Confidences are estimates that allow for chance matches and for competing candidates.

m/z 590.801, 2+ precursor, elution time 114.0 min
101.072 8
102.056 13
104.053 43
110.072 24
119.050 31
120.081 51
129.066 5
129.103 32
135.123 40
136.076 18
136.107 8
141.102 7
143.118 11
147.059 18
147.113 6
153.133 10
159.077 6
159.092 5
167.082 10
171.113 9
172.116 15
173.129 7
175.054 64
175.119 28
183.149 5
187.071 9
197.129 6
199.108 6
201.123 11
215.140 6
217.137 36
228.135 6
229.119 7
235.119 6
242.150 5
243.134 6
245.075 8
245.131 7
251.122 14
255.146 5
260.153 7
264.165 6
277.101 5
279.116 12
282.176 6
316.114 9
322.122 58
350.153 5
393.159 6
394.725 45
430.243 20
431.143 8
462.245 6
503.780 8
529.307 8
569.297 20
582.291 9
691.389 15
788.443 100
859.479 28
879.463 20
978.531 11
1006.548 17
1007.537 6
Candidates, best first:
1) [+43.0058]-MFAPTKTWR (prob. 0.99)
Chemical formula: C54H81N15O13S; Calculated mass: 1179.5859 Da; Share of listed intensity explained: 51%; Backbone bonds with an ion: 6 of 8; Protein match: Large ribosomal subunit protein uL4 (RPL4, P36578); Protein's organism: Homo sapiens; Neutral mass: 1179.587 Da; Order not fixed by the main ion series: T5-K6, T7-W8
Peak annotations: 104.053 M immonium, 120.081 F immonium, 147.059 a1, 159.092 W immonium, 171.113 internal PT-CO, 175.054 b1, 175.119 y1, 199.108 internal PT, 322.122 b2, 393.159 b3, 394.725 y6^2+, 430.243 y7^2+, 462.245 y3, 503.780 y8^2+, 582.291 precursor-NH3^2+, 691.389 y5, 788.443 y6, 859.479 y7, 1006.548 y8

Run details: The sample was sourced from Homo sapiens. Protease used: trypsin. Ions fragmented via HCD.